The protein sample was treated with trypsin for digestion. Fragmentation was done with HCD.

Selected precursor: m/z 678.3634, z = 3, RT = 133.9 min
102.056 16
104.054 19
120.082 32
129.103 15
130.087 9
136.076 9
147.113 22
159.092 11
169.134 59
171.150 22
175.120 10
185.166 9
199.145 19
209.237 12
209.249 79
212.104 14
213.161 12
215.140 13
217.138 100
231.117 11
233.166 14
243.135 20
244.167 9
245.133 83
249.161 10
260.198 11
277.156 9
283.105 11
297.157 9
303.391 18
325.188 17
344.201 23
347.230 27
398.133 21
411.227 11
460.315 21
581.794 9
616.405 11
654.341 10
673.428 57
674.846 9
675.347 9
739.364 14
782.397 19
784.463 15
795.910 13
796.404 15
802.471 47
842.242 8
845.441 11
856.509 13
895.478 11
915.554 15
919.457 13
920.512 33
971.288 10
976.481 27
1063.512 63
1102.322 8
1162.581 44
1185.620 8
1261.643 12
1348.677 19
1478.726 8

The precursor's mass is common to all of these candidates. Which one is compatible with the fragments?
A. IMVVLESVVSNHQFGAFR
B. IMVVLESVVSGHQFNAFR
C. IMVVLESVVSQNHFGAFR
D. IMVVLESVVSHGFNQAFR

The answer is B.

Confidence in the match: 99%
Labelled peaks:
175.12  y(1)+
654.34  y(5)+
782.40  y(6)+
919.46  y(7)+
976.48  y(8)+
1063.51  y(9)+
1162.58  y(10)+
581.79  y(10)++
1261.64  y(11)+
1348.68  y(12)+
674.85  y(12)++
739.36  y(13)++
795.91  y(14)++
845.44  y(15)++
245.13  b(2)+
344.20  b(3)+
217.14  a(2)+
102.06  immonium E
104.05  immonium M
120.08  immonium F
675.35  y(12)++ isotope